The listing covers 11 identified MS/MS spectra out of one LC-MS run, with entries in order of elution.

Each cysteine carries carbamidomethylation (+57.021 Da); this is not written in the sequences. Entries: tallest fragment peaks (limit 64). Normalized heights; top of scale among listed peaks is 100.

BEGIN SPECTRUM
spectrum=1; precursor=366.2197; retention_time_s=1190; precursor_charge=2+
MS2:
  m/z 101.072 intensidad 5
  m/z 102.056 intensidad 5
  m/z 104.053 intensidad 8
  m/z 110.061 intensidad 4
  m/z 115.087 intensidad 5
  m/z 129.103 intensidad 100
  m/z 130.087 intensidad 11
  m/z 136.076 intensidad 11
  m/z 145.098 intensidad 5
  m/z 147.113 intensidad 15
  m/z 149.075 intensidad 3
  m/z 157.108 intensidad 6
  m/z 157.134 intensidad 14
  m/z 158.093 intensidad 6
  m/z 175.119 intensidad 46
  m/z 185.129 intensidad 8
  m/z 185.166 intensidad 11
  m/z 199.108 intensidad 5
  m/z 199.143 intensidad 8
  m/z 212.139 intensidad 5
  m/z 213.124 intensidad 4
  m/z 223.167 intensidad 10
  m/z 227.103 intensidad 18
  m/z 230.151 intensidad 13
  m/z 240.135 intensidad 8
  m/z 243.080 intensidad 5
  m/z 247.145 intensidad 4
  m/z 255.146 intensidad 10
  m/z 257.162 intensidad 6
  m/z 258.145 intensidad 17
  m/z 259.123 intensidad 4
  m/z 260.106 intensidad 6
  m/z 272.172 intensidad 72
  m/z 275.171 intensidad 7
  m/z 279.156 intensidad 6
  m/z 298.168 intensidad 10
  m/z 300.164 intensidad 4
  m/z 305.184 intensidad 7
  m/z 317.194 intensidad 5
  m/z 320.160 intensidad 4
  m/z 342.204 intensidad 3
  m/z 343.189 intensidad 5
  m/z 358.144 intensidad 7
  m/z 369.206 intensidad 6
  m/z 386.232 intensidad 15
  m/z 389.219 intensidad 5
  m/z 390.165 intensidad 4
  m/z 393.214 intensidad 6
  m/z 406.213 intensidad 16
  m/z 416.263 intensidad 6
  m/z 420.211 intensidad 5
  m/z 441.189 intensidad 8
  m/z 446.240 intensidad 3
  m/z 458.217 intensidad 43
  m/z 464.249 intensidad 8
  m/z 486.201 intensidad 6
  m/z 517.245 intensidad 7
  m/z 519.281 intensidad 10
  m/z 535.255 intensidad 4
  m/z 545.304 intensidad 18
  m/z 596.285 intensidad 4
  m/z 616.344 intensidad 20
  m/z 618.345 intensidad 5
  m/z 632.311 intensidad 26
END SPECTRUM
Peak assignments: {"y1-18": 129.103, "y1-17": 130.087, "y1": 147.113, "a2": 185.166, "y3": 305.184, "y4": 420.211, "y5": 519.281, "y6": 618.345}
Hits:
  IVVDSAK | probable
Neutral mass: 730.425 Da; Residues the ladder does not order: S5-A6
Probably co-isolated: IAEVAAR, 2+, precursor 365.22. Ions: y1 175.119, b2 185.129, y3 317.194, y4 416.263, y5 545.304, y6 616.344

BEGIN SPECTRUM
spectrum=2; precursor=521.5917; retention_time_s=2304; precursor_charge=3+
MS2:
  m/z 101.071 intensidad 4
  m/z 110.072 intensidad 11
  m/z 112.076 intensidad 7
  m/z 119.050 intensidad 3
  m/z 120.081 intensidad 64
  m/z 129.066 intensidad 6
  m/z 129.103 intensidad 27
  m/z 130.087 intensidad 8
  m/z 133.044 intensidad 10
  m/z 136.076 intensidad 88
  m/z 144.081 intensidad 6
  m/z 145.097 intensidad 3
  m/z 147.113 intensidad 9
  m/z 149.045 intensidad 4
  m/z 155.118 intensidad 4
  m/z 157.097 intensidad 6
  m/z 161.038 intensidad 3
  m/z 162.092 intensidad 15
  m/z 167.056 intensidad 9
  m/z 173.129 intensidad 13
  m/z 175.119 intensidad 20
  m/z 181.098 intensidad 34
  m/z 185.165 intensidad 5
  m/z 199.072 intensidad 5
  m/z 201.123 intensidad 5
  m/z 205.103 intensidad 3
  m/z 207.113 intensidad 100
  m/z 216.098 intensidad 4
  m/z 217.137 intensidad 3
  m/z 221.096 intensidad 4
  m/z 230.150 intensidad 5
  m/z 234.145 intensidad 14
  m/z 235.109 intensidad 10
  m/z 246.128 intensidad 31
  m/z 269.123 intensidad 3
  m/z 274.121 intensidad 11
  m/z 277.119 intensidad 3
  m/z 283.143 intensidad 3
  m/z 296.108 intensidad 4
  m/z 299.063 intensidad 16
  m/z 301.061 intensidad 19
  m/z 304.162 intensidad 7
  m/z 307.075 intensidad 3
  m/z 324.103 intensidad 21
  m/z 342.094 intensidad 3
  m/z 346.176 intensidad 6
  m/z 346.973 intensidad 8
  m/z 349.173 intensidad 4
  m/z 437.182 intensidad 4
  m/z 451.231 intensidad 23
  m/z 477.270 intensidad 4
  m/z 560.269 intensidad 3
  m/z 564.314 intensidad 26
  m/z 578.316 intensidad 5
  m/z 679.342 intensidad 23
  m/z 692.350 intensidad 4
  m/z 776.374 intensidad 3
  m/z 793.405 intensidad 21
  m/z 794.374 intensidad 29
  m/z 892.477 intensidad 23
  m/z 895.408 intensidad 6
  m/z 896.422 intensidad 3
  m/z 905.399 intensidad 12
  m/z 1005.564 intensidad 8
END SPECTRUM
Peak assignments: {"immonium F": 120.081, "y1-18": 129.103, "y1-17": 130.087, "immonium C(cam)": 133.044, "immonium Y": 136.076, "y1": 147.113, "int VT-28": 173.129, "int VT": 201.123, "a2": 207.113, "int TN": 216.098, "int TK": 230.150, "y2": 234.145, "b2": 235.109, "int CI-28": 246.128, "int CI": 274.121, "int YC-28": 296.108, "int YC": 324.103, "y3": 349.173, "y4": 477.270, "y5": 578.316, "y7-17": 776.374, "y7": 793.405, "y8": 892.477, "y9": 1005.564}
Hits:
  SFYCIVTNTKDSK | secure
Neutral mass: 1561.753 Da; Residues the ladder does not order: S1-F2, Y3-C4, T7-N8

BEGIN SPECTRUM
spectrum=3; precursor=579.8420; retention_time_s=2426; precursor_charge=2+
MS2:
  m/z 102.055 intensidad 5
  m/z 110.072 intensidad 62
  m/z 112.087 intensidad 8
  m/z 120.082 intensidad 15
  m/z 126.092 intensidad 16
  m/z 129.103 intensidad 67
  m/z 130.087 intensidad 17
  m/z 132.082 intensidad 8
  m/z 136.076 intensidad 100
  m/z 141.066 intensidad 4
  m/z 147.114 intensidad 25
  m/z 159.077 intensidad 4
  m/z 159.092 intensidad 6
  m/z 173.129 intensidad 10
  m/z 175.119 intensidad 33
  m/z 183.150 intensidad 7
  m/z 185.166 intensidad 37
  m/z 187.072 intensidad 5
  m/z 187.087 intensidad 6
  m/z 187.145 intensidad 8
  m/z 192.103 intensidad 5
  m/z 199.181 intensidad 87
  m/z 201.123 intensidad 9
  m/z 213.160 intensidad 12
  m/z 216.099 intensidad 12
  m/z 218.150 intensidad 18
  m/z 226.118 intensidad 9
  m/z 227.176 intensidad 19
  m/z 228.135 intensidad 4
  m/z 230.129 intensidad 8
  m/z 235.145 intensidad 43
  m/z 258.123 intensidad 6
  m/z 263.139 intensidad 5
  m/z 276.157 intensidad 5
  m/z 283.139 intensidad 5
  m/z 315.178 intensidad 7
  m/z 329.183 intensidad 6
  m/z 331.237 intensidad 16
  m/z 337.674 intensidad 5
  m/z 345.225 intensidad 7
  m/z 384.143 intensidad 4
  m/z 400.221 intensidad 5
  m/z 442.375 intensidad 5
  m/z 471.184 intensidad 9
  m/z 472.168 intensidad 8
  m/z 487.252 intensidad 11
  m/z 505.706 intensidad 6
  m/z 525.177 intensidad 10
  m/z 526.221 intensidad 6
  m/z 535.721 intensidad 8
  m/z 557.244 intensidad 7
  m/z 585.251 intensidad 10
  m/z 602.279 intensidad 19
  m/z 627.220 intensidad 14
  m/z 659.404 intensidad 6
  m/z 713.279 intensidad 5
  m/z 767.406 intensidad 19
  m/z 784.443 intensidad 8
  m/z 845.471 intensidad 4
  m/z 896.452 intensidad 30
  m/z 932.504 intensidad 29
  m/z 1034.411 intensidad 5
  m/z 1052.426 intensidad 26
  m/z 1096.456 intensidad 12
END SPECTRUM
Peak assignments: {"immonium E": 102.055, "y1-18": 129.103, "y1-17": 130.087, "y1": 147.114, "a2": 199.181, "y2-17": 201.123, "y2": 218.150, "b2": 227.176, "int TNI": 329.183, "y3": 331.237, "y6": 659.404, "y8": 845.471, "y9": 932.504}
Hits:
  LLSGETNIIAK | secure
Neutral mass: 1157.669 Da; Residues the ladder does not order: G4-E5, T6-I8

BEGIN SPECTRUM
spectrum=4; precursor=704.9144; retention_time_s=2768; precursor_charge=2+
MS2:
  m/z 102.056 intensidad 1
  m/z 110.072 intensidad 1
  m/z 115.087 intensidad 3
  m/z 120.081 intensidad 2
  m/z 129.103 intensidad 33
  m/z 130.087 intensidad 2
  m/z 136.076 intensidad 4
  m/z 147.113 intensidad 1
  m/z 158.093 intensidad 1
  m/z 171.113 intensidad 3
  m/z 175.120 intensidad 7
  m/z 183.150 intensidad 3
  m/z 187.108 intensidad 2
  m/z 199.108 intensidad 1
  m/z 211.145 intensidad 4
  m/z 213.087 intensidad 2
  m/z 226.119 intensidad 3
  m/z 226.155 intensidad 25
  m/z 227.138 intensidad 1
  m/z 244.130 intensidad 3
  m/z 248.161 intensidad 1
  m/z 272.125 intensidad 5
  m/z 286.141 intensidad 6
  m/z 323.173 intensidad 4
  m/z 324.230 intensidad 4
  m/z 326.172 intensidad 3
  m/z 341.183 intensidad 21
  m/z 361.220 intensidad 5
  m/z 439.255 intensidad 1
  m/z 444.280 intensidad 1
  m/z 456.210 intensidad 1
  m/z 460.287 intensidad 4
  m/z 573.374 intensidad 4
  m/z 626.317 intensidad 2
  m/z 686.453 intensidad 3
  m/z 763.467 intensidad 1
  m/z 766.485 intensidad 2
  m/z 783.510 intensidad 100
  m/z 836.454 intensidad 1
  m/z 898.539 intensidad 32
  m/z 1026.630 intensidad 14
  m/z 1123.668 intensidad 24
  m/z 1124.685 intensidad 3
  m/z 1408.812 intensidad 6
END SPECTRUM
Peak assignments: {"y1-17": 158.093, "b2": 171.113, "y1": 175.120, "int PL-28": 183.150, "int VS": 187.108, "int PL": 211.145, "int DP": 213.087, "int PK": 226.155, "int KD": 244.130, "b3": 286.141, "int PLL": 324.230, "int DPL": 326.172, "int DPK": 341.183, "y3": 361.220, "int DPLL": 439.255, "int DPKD": 456.210, "y4": 460.287, "y5": 573.374, "b6": 626.317, "y6": 686.453, "y7-17": 766.485, "y7": 783.510, "b8": 836.454, "y8": 898.539, "y9": 1026.630, "precursor": 1408.812}
Hits:
  LGDPKDPLLVSVR | secure
Neutral mass: 1407.814 Da; Residues the ladder does not order: L1-G2, S11-V12

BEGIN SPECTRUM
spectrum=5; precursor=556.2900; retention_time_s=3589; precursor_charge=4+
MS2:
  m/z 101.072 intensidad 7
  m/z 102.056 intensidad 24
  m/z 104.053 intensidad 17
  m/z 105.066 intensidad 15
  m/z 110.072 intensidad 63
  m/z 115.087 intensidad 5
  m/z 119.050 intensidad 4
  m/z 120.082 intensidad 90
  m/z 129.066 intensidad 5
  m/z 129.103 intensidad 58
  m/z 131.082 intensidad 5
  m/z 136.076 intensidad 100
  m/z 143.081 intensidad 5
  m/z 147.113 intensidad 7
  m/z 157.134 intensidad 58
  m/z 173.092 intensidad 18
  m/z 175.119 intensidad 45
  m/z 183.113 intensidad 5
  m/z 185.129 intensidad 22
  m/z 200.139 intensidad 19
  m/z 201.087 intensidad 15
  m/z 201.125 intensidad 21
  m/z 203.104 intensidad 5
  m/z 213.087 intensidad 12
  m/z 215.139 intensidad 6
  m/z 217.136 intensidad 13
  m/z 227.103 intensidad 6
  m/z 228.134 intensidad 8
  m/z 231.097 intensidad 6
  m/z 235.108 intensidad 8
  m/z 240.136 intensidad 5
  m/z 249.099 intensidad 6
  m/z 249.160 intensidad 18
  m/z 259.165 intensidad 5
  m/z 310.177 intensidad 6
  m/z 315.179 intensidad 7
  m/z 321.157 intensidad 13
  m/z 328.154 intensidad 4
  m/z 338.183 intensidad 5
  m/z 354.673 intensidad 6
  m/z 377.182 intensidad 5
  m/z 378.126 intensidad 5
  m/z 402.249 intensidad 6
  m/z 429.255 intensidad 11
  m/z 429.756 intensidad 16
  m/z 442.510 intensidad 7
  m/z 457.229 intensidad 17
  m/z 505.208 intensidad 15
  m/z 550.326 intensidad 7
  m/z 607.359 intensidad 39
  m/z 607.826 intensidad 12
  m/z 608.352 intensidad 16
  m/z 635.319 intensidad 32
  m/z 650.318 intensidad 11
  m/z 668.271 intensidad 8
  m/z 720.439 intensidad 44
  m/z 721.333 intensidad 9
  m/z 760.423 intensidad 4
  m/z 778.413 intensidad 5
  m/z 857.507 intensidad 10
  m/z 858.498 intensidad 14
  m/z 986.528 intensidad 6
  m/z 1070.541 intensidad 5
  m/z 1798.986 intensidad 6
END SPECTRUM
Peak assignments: {"immonium E": 102.056, "immonium H": 110.072, "immonium Y": 136.076, "y1": 175.119, "y2-17": 321.157, "y2": 338.183, "y7(2+)": 429.255, "b4": 505.208, "y4": 550.326, "y5": 607.359, "y10(2+)": 607.826, "b5": 668.271, "y6": 720.439, "y7": 857.507, "y8": 986.528}
Hits:
  SCKEYLNIDLEHLGVIYR | secure
Neutral mass: 2221.131 Da; Residues the ladder does not order: S1-E4, L6-I8, D9-L10, V15-I16

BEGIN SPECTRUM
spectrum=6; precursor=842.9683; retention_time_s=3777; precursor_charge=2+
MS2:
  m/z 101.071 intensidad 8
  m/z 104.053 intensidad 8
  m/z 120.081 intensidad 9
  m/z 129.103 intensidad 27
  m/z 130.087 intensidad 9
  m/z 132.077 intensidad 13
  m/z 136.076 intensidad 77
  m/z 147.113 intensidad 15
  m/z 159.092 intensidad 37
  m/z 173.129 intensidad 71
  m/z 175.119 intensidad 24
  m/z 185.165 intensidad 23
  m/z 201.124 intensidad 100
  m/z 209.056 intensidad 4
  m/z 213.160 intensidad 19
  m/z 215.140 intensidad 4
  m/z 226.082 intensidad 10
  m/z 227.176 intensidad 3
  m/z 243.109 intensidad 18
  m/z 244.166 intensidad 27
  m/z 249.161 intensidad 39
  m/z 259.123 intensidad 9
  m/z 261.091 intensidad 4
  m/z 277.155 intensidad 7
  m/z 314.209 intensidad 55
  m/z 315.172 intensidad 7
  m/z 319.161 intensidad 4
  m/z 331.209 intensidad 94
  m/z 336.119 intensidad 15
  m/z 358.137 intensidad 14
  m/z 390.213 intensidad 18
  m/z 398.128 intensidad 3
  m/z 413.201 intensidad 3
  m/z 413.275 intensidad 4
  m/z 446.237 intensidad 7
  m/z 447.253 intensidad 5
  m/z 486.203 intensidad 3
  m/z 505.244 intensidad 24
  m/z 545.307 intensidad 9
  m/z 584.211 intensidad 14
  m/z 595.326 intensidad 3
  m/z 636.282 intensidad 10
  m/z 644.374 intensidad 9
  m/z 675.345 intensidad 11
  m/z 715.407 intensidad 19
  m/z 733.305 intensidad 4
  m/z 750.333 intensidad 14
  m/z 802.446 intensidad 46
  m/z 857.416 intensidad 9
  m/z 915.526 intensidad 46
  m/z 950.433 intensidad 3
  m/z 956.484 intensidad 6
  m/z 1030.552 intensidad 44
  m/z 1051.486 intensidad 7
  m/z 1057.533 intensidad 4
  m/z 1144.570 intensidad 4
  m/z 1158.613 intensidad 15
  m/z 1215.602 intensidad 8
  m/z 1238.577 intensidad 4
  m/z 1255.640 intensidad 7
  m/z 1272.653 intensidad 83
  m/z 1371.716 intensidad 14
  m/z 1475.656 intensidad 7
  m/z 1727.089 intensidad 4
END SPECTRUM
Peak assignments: {"immonium Q": 101.071, "a2": 173.129, "y1": 175.119, "int LV-28": 185.165, "b2": 201.124, "int LV": 213.160, "int IL": 227.176, "int NQ": 243.109, "b3": 314.209, "y3": 331.209, "int NQD": 358.137, "b4": 413.275, "y4": 446.237, "y5": 545.307, "y6": 644.374, "y7": 715.407, "y8": 802.446, "y9": 915.526, "y10": 1030.552, "y11": 1158.613, "y12-17": 1255.640, "y12": 1272.653, "y13": 1371.716}
Hits:
  SILVNQDISAVVDGVR | secure
Neutral mass: 1683.922 Da; Residues the ladder does not order: S1-I2, G14-V15

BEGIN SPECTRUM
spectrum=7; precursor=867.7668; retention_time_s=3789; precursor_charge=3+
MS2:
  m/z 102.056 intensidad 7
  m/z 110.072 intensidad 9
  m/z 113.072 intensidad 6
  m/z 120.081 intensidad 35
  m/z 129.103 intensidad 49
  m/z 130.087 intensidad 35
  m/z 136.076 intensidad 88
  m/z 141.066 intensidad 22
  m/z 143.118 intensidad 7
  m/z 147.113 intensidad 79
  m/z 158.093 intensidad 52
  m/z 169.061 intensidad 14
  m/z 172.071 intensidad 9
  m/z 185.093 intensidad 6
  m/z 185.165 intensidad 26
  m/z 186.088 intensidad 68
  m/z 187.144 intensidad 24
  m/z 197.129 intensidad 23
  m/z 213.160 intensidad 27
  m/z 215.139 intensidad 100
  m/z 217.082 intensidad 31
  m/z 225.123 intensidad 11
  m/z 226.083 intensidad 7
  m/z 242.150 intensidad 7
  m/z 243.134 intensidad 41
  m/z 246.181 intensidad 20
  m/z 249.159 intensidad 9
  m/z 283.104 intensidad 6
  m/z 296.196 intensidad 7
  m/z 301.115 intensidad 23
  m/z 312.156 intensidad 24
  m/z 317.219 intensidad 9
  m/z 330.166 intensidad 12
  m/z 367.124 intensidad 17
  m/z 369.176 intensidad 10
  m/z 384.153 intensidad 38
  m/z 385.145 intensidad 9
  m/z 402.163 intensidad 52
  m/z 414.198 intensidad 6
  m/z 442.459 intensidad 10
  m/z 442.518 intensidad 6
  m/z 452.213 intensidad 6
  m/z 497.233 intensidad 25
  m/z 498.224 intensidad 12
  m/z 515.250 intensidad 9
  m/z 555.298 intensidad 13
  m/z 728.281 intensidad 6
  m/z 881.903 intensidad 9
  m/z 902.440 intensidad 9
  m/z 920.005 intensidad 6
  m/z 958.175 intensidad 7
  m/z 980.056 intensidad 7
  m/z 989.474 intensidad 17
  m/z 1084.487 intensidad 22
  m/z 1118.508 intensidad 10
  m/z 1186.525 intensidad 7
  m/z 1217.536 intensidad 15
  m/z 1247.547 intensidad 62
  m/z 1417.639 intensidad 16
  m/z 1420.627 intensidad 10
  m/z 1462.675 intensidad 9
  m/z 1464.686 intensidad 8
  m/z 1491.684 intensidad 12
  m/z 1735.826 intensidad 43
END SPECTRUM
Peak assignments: {"immonium E": 102.056, "immonium H": 110.072, "y1-18": 129.103, "y1-17": 130.087, "y1": 147.113, "a2": 158.093, "b2-17": 169.061, "b2": 186.088, "b3-18": 283.104, "b3": 301.115, "int DTI-18": 312.156, "int DTI": 330.166, "b4-18": 384.153, "b4": 402.163, "int ENGI": 414.198, "b5-18": 497.233, "b5-17": 498.224, "b5": 515.250, "y8": 902.440, "y9": 989.474, "y10": 1118.508, "y11": 1247.547}
Hits:
  NADTILVLTENGIEESGSHETLMK | probable
Neutral mass: 2600.279 Da; Residues the ladder does not order: N1-A2, L6-I13, G17-M23

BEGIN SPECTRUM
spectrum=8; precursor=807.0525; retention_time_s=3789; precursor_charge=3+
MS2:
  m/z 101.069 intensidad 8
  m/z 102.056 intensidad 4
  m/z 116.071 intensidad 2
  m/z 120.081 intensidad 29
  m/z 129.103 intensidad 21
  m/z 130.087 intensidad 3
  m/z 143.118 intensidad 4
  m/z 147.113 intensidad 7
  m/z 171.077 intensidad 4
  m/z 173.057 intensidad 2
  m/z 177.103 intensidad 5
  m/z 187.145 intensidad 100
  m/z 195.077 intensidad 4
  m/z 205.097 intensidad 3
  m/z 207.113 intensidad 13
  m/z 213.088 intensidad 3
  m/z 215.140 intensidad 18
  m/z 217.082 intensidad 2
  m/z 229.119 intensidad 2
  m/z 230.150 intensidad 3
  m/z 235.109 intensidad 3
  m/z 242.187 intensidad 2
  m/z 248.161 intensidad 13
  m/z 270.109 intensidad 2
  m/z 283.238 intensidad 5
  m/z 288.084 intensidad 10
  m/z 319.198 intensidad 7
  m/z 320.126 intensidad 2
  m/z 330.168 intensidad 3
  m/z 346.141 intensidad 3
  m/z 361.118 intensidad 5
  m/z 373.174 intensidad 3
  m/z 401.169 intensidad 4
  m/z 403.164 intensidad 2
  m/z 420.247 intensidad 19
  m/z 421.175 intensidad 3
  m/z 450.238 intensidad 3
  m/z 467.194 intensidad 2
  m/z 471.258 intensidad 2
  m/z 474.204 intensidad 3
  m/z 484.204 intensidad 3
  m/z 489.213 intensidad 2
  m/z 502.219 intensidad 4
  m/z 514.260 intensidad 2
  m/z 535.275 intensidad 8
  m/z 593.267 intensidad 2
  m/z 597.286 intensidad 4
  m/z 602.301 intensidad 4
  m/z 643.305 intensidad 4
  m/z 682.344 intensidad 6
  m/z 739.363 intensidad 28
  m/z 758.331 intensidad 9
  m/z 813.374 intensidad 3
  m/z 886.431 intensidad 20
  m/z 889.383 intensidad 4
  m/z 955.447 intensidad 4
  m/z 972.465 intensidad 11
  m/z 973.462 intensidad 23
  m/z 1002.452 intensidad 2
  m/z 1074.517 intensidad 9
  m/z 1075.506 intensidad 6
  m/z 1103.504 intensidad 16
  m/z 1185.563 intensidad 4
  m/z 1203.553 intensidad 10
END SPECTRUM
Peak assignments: {"immonium E": 102.056, "y2-17(2+)": 116.071, "immonium F": 120.081, "y1-18": 129.103, "y1-17": 130.087, "y1": 147.113, "int DG": 173.057, "int FG-28": 177.103, "a2": 187.145, "int FG": 205.097, "int SF-28": 207.113, "b2": 215.140, "int DT": 217.082, "int ID": 229.119, "y2-18": 230.150, "int SF": 235.109, "int LK": 242.187, "y2": 248.161, "int DGD": 288.084, "y3": 319.198, "int GFD": 320.126, "b3": 330.168, "int NDM": 361.118, "int IDGD": 401.169, "y4": 420.247, "int GFDT": 421.175, "int FGFD": 467.194, "int DLKN": 471.258, "int NDMI": 474.204, "b5-18": 484.204, "int KNDM": 489.213, "b5": 502.219, "y5": 535.275, "y11-18(2+)": 593.267, "b6-18": 597.286, "y6": 682.344, "y7": 739.363, "y8": 886.431, "b9-17": 955.447, "b9": 972.465, "y9": 973.462, "y10": 1074.517, "a10": 1075.506, "b10": 1103.504, "y11": 1203.553}
Hits:
  TIDGDLKNDMIETSFGFDTATK | secure
Neutral mass: 2418.136 Da; Residues the ladder does not order: T1-I2, G4-D5, L6-D9

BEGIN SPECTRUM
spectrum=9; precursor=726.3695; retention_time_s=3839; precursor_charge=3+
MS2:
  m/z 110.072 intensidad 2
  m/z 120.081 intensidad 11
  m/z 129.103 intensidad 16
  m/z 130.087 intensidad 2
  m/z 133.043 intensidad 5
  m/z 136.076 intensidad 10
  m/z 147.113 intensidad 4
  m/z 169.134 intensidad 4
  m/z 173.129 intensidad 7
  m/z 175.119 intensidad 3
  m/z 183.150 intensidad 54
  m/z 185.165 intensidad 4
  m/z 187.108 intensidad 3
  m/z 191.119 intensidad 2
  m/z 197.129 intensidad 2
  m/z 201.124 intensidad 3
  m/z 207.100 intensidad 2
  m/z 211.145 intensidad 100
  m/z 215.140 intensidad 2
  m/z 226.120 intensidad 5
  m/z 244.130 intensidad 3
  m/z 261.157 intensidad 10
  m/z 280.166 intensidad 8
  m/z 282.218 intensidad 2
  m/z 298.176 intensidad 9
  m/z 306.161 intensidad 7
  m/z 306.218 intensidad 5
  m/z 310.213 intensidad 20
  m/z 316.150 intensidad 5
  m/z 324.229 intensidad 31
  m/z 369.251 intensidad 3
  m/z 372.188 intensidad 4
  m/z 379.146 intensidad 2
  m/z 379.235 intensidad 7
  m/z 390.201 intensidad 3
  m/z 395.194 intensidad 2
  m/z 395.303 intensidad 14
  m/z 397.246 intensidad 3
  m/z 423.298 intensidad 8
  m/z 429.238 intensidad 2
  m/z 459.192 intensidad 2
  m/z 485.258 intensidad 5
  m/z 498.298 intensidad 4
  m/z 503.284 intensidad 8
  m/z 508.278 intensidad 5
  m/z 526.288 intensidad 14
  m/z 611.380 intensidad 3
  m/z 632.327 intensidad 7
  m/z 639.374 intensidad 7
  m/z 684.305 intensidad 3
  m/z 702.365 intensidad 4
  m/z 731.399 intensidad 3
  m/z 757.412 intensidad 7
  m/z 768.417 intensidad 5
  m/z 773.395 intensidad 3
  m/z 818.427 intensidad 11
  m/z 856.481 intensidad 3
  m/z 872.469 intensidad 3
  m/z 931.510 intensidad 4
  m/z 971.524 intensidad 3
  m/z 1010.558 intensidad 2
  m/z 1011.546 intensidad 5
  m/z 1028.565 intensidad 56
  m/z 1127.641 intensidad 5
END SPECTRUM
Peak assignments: {"immonium F": 120.081, "immonium C(cam)": 133.043, "y1": 175.119, "a2": 191.119, "y2": 306.161, "b3": 379.146, "y6": 702.365, "y7": 773.395, "y8": 872.469, "y9": 971.524}
Hits:
  FACLWVEDGKVVAPIADMR | probable
Neutral mass: 2176.087 Da; Residues the ladder does not order: F1-C3, L4-K10, P14-D17
Probably co-isolated: LPLVPLSVELENK, 2+, precursor 725.93. Ions: y1 147.113, b2 211.145, y2 261.157, b3 324.229, y3 390.201, b4 423.298, y4 503.284, y5 632.327, y6 731.399, y7 818.427, y8 931.510, y9 1028.565, y10 1127.641

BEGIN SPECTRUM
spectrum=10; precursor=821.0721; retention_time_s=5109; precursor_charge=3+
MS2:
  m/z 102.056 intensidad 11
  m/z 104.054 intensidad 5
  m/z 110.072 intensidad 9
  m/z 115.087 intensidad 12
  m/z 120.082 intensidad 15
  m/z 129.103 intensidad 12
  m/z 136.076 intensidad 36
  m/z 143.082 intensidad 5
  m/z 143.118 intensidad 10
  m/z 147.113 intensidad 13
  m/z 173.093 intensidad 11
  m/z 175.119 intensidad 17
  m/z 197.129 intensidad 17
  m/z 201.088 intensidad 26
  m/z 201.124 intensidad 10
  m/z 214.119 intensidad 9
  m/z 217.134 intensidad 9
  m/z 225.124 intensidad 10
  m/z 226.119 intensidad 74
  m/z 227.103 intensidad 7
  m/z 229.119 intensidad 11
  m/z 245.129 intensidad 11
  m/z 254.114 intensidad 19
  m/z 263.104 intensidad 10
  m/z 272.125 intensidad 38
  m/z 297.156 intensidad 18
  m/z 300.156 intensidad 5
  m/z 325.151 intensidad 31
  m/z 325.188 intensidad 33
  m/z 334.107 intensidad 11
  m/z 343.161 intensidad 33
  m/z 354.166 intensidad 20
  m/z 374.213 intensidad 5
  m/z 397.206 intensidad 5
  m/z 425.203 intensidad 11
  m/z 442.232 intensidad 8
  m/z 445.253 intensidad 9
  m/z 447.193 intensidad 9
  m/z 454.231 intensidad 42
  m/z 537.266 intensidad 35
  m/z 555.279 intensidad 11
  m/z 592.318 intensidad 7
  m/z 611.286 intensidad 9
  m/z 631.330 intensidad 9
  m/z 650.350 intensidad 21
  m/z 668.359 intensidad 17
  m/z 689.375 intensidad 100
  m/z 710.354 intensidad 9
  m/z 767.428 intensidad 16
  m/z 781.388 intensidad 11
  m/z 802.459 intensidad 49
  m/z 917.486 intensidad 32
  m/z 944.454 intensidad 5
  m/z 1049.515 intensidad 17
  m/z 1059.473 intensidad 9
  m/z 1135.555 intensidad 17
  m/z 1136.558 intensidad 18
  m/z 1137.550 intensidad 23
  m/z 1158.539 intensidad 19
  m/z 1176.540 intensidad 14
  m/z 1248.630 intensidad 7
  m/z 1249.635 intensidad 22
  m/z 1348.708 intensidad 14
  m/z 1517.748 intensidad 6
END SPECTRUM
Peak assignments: {"immonium E": 102.056, "immonium M": 104.054, "immonium H": 110.072, "immonium F": 120.082, "y1-18": 129.103, "immonium Y": 136.076, "y1": 147.113, "a2": 197.129, "b2": 225.124, "b3": 354.166, "a4": 397.206, "b4": 425.203, "y4-17": 447.193, "y5": 611.286, "y6": 710.354, "y7": 781.388, "y8": 944.454, "y9": 1059.473, "b11-18": 1158.539, "b14": 1517.748}
Hits:
  [Gln->pyro-Glu]-QIEAVGIHDETLLDYAVFDAMK | probable
Neutral mass: 2460.194 Da; Residues the ladder does not order: Q1-I2, V5-L13, F18-M21

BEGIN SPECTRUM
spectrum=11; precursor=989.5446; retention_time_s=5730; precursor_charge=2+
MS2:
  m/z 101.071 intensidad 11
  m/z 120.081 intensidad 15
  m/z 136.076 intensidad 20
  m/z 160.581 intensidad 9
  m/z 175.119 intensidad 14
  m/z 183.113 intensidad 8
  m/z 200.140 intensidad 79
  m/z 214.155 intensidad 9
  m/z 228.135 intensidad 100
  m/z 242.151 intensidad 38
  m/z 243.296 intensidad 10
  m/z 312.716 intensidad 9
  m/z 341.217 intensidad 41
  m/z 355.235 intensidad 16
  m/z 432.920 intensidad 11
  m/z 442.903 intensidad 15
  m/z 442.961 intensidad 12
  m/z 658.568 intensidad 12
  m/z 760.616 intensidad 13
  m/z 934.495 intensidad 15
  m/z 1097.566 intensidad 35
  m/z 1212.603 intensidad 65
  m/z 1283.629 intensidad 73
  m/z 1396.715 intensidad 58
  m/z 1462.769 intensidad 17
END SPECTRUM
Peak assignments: {"immonium Q": 101.071, "immonium Y": 136.076, "y1": 175.119, "a2": 200.140, "int IQ-28": 214.155, "b2": 228.135, "int IQ": 242.151, "b3": 341.217, "int IIQ": 355.235, "y9": 934.495, "y10": 1097.566, "y11": 1212.603, "y12": 1283.629, "y13": 1396.715}
Hits:
  NIIQLLADYGANIAGLYR | probable
Neutral mass: 1977.075 Da; Residues the ladder does not order: N1-I2, Q4-L5, G10-Y17

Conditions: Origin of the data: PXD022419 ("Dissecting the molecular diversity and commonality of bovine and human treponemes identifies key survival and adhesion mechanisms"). Recorded for this sample: material: cell pellet. For digestion, trypsin was used. Run on Q Exactive.